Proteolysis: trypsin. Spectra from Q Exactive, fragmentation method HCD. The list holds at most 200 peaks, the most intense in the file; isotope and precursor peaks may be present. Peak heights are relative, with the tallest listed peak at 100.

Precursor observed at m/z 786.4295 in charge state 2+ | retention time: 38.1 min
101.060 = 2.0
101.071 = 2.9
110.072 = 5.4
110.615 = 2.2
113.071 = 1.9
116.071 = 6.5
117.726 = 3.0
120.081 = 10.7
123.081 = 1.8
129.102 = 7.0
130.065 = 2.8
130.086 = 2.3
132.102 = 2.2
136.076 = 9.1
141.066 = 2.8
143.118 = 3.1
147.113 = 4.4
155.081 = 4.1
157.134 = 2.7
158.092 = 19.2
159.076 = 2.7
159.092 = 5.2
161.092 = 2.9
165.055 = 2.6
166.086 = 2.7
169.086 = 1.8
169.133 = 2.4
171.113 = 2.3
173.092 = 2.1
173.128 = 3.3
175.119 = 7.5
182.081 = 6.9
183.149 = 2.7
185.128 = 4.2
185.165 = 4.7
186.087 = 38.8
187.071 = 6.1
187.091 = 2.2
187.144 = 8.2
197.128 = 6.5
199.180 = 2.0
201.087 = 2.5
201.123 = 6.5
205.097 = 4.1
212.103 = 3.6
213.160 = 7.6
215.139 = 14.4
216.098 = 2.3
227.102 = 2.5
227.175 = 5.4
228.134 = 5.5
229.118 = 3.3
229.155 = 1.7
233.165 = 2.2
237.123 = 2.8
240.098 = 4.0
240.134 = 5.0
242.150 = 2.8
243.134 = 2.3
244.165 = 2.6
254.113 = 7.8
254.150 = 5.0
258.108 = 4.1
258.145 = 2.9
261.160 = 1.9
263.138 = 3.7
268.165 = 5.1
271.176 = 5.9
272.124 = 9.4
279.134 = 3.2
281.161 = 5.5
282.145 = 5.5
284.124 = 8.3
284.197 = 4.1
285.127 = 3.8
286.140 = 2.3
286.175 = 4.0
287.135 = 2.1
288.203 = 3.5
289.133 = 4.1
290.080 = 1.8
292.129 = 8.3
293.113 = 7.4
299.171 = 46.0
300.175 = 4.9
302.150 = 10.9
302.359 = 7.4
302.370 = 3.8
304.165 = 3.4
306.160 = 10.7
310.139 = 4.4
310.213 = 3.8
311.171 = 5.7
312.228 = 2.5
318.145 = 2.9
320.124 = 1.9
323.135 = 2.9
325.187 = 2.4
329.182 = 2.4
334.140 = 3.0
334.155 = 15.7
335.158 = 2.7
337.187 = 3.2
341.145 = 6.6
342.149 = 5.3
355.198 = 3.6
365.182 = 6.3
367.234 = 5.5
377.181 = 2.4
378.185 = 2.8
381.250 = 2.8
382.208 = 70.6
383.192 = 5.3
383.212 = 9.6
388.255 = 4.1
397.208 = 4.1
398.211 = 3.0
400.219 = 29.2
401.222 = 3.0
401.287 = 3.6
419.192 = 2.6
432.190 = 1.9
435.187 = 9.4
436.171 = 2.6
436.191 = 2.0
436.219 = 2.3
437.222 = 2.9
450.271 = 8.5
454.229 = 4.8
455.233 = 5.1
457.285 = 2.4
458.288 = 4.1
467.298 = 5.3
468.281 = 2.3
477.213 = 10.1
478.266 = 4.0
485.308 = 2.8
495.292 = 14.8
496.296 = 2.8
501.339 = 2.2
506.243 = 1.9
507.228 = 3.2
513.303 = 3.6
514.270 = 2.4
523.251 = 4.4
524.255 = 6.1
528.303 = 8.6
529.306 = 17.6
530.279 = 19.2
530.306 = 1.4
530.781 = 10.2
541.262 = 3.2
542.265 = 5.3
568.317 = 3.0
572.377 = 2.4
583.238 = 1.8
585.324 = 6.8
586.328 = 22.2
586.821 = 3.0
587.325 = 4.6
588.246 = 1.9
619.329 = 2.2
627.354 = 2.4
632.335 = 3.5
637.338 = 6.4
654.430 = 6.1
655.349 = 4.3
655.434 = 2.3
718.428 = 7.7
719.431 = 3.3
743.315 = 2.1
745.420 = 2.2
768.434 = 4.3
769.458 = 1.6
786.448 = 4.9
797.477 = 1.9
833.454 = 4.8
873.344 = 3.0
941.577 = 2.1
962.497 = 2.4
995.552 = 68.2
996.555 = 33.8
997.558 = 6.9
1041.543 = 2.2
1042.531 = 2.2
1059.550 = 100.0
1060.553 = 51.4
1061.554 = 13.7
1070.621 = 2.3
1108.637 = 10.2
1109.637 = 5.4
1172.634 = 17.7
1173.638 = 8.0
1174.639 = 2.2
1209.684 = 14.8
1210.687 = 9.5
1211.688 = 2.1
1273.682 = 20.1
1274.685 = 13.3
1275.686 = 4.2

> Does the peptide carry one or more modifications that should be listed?
The answer is yes: oxidation on M9.

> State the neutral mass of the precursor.
1570.844 Da, found by subtracting 1.00728 from the m/z and multiplying the difference by 2.

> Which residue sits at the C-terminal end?
R, that is, arginine.

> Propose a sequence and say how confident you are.
NALTLPEDM[Oxidation]GLIIR (prob. 0.99)

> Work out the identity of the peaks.
143.12,int. GL-CO
157.13,int. AL-CO
158.09,a2
171.11,int. GL
175.12,y1
185.13,int. AL
186.09,b2
187.09,b2 isotope
187.14,int. LT-CO
197.13,int. LT-H2O
199.18,int. LI-CO
215.14,int. LT
227.10,int. PE
227.18,int. LI
268.17,int. ALT-H2O
271.18,a3
281.16,b3-H2O
282.15,b3-NH3
284.20,int. GLI
286.18,int. ALT
288.20,y2
299.17,b3
300.18,b3 isotope
382.21,b4-H2O
383.19,b4-NH3
383.21,b4-H2O isotope
400.22,b4
401.22,b4 isotope
401.29,y3
485.31,a5
495.29,b5-H2O
496.30,b5-H2O isotope
513.30,b5
530.28,y9^2
530.78,y9^2 isotope
586.82,y10^2
654.43,y6-CH4SO
655.43,y6-CH4SO isotope
718.43,y6
719.43,y6 isotope
769.46,y7-CH4SO
833.45,y7
962.50,y8
995.55,y9-CH4SO
996.56,y9-CH4SO isotope
997.56,y9-CH4SO 2nd isotope
1041.54,y9-H2O
1042.53,y9-NH3
1059.55,y9
1060.55,y9 isotope
1061.55,y9 2nd isotope
1108.64,y10-CH4SO
1109.64,y10-CH4SO isotope
1172.63,y10
1173.64,y10 isotope
1174.64,y10 2nd isotope
1209.68,y11-CH4SO
1210.69,y11-CH4SO isotope
1211.69,y11-CH4SO 2nd isotope
1273.68,y11
1274.69,y11 isotope
1275.69,y11 2nd isotope

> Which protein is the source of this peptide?
Ribonuclease G (C3928_11690, A0A2S6EX17), residues 162 to 175 (shared; other genes: 5).

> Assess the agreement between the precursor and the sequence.
Calc. m/z 786.4267, error +3.5 ppm.